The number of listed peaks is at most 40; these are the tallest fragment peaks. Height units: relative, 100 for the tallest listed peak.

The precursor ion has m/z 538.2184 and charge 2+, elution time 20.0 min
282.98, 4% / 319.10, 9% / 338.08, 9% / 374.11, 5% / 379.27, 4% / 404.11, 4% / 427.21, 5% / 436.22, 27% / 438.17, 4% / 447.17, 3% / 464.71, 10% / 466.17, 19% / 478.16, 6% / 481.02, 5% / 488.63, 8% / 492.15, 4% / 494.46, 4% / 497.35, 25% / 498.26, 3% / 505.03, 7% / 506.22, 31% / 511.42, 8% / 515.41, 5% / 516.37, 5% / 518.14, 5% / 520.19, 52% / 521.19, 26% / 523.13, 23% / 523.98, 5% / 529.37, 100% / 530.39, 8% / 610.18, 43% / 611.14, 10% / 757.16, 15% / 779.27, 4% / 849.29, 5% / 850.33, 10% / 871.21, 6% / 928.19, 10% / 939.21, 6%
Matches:
1. FGNM[Oxidation]SGQM[Dioxidation]R (prob. 0.85)
PTMs: oxidation on M4 and dioxidation on M8
Molecular formula: C41H66N14O16S2
Explained intensity: 54%
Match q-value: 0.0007
Order not fixed by the main ion series: M8-R9
Fragment assignments: 319.10 (b3); 338.08 (y2); 379.27 (y6++); 436.22 (y7++); 438.17 (a4); 464.71 (y8++); 466.17 (y3); 523.13 (y4); 523.98 (y4 isotope); 529.37 (parent-H2O++); 610.18 (y5); 611.14 (y5 isotope); 757.16 (y6); 871.21 (y7); 928.19 (y8)

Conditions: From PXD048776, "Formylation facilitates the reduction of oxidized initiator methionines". Species of origin: Escherichia coli. Conditions of this sample: method: C18 nanoLC, Orbitrap Fusion Lumos, positive mode, DDA CID. Enzyme: trypsin. Method used for fragmentation: CID. Low-resolution MS/MS; allow 0.5 m/z on fragment masses.